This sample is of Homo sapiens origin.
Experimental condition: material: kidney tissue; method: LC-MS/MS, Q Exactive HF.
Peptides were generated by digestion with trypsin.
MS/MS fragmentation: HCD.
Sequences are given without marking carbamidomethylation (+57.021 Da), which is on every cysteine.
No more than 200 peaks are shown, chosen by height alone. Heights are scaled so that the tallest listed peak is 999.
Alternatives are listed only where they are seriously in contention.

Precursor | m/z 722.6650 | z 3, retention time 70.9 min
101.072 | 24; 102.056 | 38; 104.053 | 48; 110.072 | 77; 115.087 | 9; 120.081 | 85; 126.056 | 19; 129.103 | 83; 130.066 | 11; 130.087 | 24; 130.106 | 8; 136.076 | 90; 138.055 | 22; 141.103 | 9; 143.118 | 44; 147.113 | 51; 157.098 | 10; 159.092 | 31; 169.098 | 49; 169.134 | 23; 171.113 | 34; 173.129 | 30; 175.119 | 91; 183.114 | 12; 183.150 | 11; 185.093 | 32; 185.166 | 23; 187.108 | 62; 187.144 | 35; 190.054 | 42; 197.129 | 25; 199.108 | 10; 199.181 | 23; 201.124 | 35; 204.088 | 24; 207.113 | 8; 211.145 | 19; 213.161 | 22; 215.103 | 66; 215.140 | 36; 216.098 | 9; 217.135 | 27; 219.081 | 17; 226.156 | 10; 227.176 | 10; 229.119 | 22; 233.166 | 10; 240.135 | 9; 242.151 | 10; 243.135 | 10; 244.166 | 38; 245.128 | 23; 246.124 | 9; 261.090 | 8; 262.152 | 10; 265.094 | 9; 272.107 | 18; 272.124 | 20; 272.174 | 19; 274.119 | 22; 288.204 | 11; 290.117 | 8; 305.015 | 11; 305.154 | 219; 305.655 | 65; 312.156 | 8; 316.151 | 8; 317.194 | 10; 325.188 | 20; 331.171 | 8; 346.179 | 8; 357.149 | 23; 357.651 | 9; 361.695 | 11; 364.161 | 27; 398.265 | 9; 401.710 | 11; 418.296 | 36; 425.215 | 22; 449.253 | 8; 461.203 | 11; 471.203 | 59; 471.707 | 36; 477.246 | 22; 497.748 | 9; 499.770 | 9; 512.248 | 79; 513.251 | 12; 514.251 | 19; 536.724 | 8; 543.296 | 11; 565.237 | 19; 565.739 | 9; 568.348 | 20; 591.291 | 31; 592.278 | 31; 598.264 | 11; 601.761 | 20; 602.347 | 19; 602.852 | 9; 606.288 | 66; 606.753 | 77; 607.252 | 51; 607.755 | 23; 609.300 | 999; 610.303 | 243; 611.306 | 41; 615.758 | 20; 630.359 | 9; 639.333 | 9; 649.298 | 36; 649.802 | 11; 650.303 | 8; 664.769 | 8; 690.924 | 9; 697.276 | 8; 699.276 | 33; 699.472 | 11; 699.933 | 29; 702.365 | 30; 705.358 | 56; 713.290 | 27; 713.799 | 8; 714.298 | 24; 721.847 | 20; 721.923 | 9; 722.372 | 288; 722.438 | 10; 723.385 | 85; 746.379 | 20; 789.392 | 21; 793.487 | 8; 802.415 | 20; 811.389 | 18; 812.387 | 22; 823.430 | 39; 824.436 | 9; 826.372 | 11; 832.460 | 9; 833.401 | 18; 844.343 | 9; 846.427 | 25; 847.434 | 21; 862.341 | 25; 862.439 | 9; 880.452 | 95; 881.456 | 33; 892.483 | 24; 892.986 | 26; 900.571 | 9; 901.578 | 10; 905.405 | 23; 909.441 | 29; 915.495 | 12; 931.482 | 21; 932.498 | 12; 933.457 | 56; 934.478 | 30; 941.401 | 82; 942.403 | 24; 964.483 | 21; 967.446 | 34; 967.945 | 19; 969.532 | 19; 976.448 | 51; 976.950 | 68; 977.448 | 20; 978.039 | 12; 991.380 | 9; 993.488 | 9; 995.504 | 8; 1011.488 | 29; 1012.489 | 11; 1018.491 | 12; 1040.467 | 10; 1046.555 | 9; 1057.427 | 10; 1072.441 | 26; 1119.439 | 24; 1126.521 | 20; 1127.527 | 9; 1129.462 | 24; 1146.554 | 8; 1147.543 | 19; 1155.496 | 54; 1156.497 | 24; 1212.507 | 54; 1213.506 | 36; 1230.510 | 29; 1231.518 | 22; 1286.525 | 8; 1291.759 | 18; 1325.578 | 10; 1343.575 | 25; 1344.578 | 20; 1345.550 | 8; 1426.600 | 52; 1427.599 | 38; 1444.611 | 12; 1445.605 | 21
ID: VDPFTDHDLDMGTIPSYSR
ID confidence: firm, 99%
Formula: C94H140N24O33S
Monoisotopic mass: 2164.9735 Da
Precursor mass error: -0.2 ppm
Explained intensity: 51%
Backbone bonds with an ion: 12 of 18
Species: Homo sapiens
Observed mass: 2164.973 Da
Order taken from the database: V1-D2, F4-L9
Explained peaks: 104.053 [M immonium] | 110.072 [H immonium] | 120.081 [F immonium] | 136.076 [Y immonium] | 157.098 [internal PS-CO] | 175.119 [y1] | 183.150 [internal IP-CO] | 185.093 [internal PS] | 187.108 [a2] | 187.144 [internal TI-CO] | 197.129 [internal TI-H2O] | 201.124 [internal DL-CO] | 211.145 [internal IP] | 215.103 [b2] | 215.140 [internal TI] | 217.135 [internal PF-CO] | 229.119 [internal DL] | 245.128 [internal PF] | 262.152 [y2] | 272.107 [internal MGT-H2O] | 290.117 [internal MGT] | 305.154 [y5++] | 305.655 [y5++ 13C] | 312.156 [b3] | 346.179 [internal PFT] | 361.695 [y6++] | 425.215 [y3] | 461.203 [internal DPFT] | 512.248 [y4] | 513.251 [y4 13C] | 591.291 [y5-H2O] | 592.278 [y5-NH3] | 598.264 [internal PFTDH] | 609.300 [y5] | 610.303 [y5 13C] | 611.306 [y5 13C2] | 705.358 [y6-NH3] | 713.290 [internal PFTDHD] | 714.298 [internal PFTDHD 13C] | 823.430 [y7] | 824.436 [y7 13C] | 862.439 [y8-H2O] | 880.452 [y8] | 881.456 [y8 13C] | 967.446 [y17-H2O++] | 967.945 [y17-H2O++ 13C] | 976.448 [y17++] | 976.950 [y17++ 13C] | 977.448 [y17++ 13C2] | 993.488 [y9-H2O] | 1011.488 [y9] | 1012.489 [y9 13C] | 1040.467 [b9] | 1126.521 [y10] | 1127.527 [y10 13C] | 1155.496 [b10] | 1156.497 [b10 13C] | 1426.600 [b13-H2O] | 1427.599 [b13-H2O 13C] | 1444.611 [b13]